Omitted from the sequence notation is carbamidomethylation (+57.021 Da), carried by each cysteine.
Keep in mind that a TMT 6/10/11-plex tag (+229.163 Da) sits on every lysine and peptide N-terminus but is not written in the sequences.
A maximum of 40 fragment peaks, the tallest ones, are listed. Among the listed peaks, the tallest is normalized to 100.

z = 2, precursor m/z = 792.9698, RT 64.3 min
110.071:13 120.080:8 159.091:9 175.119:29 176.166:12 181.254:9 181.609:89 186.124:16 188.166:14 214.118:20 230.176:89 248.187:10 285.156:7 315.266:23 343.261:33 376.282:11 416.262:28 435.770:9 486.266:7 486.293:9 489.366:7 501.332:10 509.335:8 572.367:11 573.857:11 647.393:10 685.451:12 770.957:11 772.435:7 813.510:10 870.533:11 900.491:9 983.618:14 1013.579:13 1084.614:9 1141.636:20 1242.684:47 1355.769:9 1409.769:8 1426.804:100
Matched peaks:
ion	m/z
y1	175.119
y4	416.262
y8	772.435
y9	900.491
y10	1013.579
y11	1084.614
y12	1141.636
y13	1242.684
b1	343.261
b3	501.332
b4	572.367
b5	685.451
b6	813.510
b7	870.533
b8	983.618
a1	315.266
Best match: ITGALQGIGEGIAR (prob. 99%)
Matched intensity: 36%
Cleavages seen: 10 of 13
Source protein: Oxidoreductase UcpA (ucpA, Q8XBJ4)
Position in protein: 11-24
Organism: Escherichia coli
Specificity: one end was not made by the enzyme
Residues the ladder does not order: G9-E10, G11-A13

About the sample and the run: The biological material was derived from Escherichia coli. Recorded for this sample: strain: DH5-alpha; material: cell lysate digest; medium: LB broth. The sample was digested using trypsin. Instrument: Orbitrap Fusion, HCD.